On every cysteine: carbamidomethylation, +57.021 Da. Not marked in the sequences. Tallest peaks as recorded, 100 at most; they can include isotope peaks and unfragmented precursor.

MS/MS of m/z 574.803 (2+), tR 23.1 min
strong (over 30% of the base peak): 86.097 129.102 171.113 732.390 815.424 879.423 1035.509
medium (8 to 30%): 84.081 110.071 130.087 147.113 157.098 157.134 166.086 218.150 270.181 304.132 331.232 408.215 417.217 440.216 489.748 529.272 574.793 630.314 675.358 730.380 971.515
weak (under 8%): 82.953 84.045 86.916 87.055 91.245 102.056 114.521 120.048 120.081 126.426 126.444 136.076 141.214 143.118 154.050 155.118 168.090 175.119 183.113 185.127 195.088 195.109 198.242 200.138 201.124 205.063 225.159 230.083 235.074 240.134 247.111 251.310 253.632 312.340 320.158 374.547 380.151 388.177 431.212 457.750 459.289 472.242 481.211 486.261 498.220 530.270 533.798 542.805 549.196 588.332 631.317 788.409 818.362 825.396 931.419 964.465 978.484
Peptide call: IGVM[+15.9949]GSEQLAK - firm, 99%
PTMs: oxidation on M4
Molecular formula: C48H85N13O17S
Share of listed intensity explained: 79%
Bonds covered: 10 of 10
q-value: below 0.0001
Source protein: methylcrotonoyl-CoA carboxylase (SMACR_05026, A0A8S9A7U3)
Protein positions: 532-542
Measured neutral mass: 1147.591 Da
Order not shown by the fragments: none
Fragment annotation:
84.05: imm. E-H2O
84.08: imm. K-NH3
86.10: imm. L/I
102.06: imm. E
129.10: y1-H2O
130.09: y1-NH3
143.12: a2
147.11: y1
157.10: internal GV
157.13: internal LA-CO
171.11: b2
185.13: internal LA
200.14: y2-H2O
201.12: y2-NH3
205.06: internal M[+15.9949]G
218.15: y2
247.11: internal VM[+15.9949]
270.18: b3
304.13: internal GVM[+15.9949]
331.23: y3
408.22: y8-CH4SO^2
417.22: b4
431.21: y8-H2O^2
440.22: y8^2
457.75: y9-CH4SO^2
459.29: y4
489.75: y9^2
542.81: parent-CH4SO^2
588.33: y5
675.36: y6
732.39: y7
815.42: y8-CH4SO
818.36: b8
879.42: y8
971.52: y10-CH4SO
978.48: y9
1035.51: y10

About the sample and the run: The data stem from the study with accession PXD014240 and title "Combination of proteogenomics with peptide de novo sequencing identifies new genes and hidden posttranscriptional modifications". Sample from Sordaria macrospora. The sample: strain: R19027 (wild type); genotype: wild type; genome: PRJNA391581; material: mycelium; time: 7 days; medium: BMM liquid medium; method: trypsin digestion, pH 8. Proteins were cut into peptides with trypsin.